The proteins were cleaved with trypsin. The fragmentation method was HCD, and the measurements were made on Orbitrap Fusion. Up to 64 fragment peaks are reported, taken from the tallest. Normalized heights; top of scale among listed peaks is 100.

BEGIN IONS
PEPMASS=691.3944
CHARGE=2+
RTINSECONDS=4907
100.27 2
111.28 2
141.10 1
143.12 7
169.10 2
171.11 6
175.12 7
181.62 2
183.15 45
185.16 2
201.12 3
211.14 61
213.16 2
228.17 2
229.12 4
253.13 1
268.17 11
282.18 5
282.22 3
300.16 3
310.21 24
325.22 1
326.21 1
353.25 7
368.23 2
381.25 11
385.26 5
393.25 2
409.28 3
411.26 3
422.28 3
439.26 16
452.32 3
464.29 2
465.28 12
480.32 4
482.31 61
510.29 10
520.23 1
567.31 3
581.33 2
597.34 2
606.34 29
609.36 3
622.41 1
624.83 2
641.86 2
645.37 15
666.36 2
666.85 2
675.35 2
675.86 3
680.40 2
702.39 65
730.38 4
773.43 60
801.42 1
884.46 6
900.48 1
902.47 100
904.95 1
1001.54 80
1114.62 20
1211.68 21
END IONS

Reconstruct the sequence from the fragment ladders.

The precursor's neutral mass is 1380.774 Da, given m/z 691.3944 and charge 2+.

y ions, from the C-terminus, starting at water plus a proton (19.018):
y1 175.12: +156.10 = R
y3 385.26: +210.14 = tentatively L/I + P, order unknown
y4 482.31: +97.05 = P
y5 645.37: +163.06 = Y
y6 702.39: +57.02 = G
y7 773.43: +71.04 = A
y8 902.47: +129.04 = E
y9 1001.54: +99.07 = V
y10 1114.62: +113.08 = L/I
y11 1211.68: +97.06 = P
Gap between the last y ion and the whole peptide (MH+): 170.10 = tentatively A + V, or G + L/I, order unknown

b series, N-terminal end first, starting from the mass of a proton (1.007):
b2 171.11: +170.10 = tentatively A + V, or G + L/I, order unknown
b3 268.17: +97.06 = P
b4 381.25: +113.08 = L/I
b5 480.32: +99.07 = V
b6 609.36: +129.04 = E
b7 680.40: +71.04 = A
b9 900.48: +220.08 = tentatively G + Y, order unknown

These steps get as far as (170.10 Da)PLVEAGYP(210.14 Da)R, leaving the gaps open. Any L could be I.

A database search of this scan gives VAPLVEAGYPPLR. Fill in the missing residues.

The gap of 170.10 is VA, calculated 170.106.
The gap of 210.14 is PL, calculated 210.137.
The whole peptide comes to 1380.777 Da, against 1380.774 measured.

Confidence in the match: 0.99
Fragment assignments: 902.47 y8, 1001.54 y9, 702.39 y6, 211.14 int. PL, 482.31 y4, 773.43 y7, 183.15 int. PL-CO, 606.34 y11^2+, 310.21 int. PLV, 1211.68 y11, 1114.62 y10, 439.26 int. PLVE, 645.37 y5, 465.28 y4-NH3, 381.25 b4, 268.17 b3, 510.29 int. PLVEA, 353.25 a4, 143.12 a2, 175.12 y1, 171.11 b2, 884.46 y8-H2O, 385.26 y3, 282.18 int. APL, 229.12 int. VE, 480.32 b5, 300.16 int. VEA, 567.31 int. PLVEAG, 609.36 b6, 201.12 int. VE-CO, 452.32 a5, 641.86 y12^2+, 185.16 int. LV-CO, 680.40 b7, 169.10 int. AP, 213.16 int. LV, 597.34 y11-H2O^2+, 464.29 y4-H2O, 368.23 y3-NH3, 141.10 int. AP-CO, 900.48 b9